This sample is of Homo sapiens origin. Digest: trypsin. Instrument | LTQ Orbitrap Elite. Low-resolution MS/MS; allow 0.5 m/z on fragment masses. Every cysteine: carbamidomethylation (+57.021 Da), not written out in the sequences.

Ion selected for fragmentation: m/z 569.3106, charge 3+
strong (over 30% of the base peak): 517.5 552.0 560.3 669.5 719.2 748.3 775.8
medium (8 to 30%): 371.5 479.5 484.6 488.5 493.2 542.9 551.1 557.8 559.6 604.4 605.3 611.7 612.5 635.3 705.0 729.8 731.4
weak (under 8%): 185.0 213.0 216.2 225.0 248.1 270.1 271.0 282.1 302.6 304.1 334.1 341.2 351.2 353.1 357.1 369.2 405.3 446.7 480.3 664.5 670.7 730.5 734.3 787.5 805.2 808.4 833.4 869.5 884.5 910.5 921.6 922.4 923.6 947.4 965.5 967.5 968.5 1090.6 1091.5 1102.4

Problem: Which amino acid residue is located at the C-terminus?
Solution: Lysine (K)

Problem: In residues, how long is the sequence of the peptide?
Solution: 15 residues in total.

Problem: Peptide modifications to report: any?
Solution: The answer is yes: a SILAC label on K6 and a SILAC label on K15.

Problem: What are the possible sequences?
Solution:
1. GVIVDK[Label:2H(4)]DFSHPQMPK[Label:2H(4)], probability 99%

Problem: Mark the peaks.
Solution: 517.5 is y13 3+ | 719.2 is y12 2+ | 775.8 is y13 2+ | 669.5 is y11 2+ | 552.0 is b10 2+ | 604.4 is y5 | 488.5 is y8 2+ | 542.9 is b10-H2O 2+ | 731.4 is b7 | 611.7 is y10 2+ | 605.3 is y5 isotope | 729.8 is b13 2+ | 479.5 is y8-H2O 2+ or y12 3+ | 371.5 is y6 2+ | 270.1 is b3 | 664.5 is b12 2+ | 351.2 is b4-H2O | 248.1 is y2 | 302.6 is y5 2+ | 965.5 is b9 | 369.2 is b4 | 1090.6 is y9

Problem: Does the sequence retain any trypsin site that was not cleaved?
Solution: The peptide contains none.

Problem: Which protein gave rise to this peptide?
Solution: T-complex protein 1 subunit epsilon (CCT5, P48643), residues 227 to 241.

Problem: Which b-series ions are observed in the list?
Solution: b3, b4, b7, b9, b10, b12 and b13.

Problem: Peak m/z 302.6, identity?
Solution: You are looking at y5 2+ at m/z 302.6, which corresponds to the last 5 residues (PQMPK), charge 2+.